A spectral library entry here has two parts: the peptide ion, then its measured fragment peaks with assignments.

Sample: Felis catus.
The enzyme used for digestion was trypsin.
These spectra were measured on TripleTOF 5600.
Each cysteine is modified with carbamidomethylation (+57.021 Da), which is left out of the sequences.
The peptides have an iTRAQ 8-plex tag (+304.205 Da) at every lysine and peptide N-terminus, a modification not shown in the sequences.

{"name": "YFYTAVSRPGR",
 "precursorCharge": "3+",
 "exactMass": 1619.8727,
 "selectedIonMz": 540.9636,
 "peakList": [[110.072, 0.22], [112.089, 0.11], [130.069, 0.06], [132.071, 0.05], [136.077, 1.00, "Y immonium"], [139.088, 0.10], [141.095, 0.07], [143.101, 0.11], [143.116, 0.16], [145.102, 0.19], [145.113, 0.07], [147.114, 0.08], [149.119, 0.05], [155.083, 0.12], [157.099, 0.12], [158.093, 0.08, "y(1)-NH3"], [159.105, 0.16], [160.091, 0.06], [161.112, 0.16], [162.096, 0.05], [163.100, 0.07], [163.113, 0.17], [172.111, 0.07], [173.096, 0.15], [175.121, 0.24, "y(1)"], [201.185, 0.30], [203.185, 0.12], [205.192, 0.08], [219.194, 0.16], [221.195, 0.06], [223.204, 0.07], [227.116, 0.07], [247.110, 0.10], [252.137, 0.06], [265.117, 0.06], [269.163, 0.16], [283.146, 0.33], [304.227, 0.08], [305.211, 0.15], [305.213, 0.09, "intact tag"], [305.222, 0.09], [311.143, 0.13], [312.168, 0.26, "y(3)-NH3"], [318.151, 0.07], [326.185, 0.06], [329.196, 0.36, "y(3)"], [376.248, 0.10], [394.178, 0.07], [416.227, 0.09], [418.295, 0.11], [420.242, 0.06], [422.242, 0.06, "y(8)^2+"], [433.271, 0.16], [440.278, 0.19, "a(1)"], [451.308, 0.08], [451.322, 0.26], [468.254, 0.15], [468.275, 0.66, "b(1)"], [475.322, 0.08], [502.284, 0.13], [502.302, 0.08], [515.298, 0.07], [520.304, 0.16], [555.285, 0.11], [555.304, 0.20, "y(5)-NH3"], [572.314, 0.07], [587.339, 0.16, "a(2)"], [587.363, 0.10], [588.396, 0.06], [606.387, 0.05], [615.341, 0.54, "b(2)"], [633.374, 0.06], [633.399, 0.06], [634.390, 0.09], [654.357, 0.08], [654.374, 0.13, "y(6)-NH3"], [682.392, 0.06], [687.380, 0.06], [700.846, 0.05], [725.405, 0.21, "y(7)-NH3"], [739.884, 0.05], [742.437, 0.11, "y(7)"], [778.404, 0.06, "b(3)"], [783.430, 0.05], [826.434, 0.08], [826.467, 0.16, "y(8)-NH3"], [843.483, 0.08, "y(8)"], [850.456, 0.06], [861.434, 0.06, "b(4)-H2O"], [879.459, 0.05, "b(4)"], [946.513, 0.06], [986.650, 0.05], [989.518, 0.09, "y(9)-NH3"], [997.524, 0.06], [1006.535, 0.06, "y(9)"], [1153.620, 0.11, "y(10)"], [1299.650, 0.06], [1316.671, 0.20], [1316.712, 0.06], [1620.888, 0.52, "prec"]]}
Match confidence: 0.99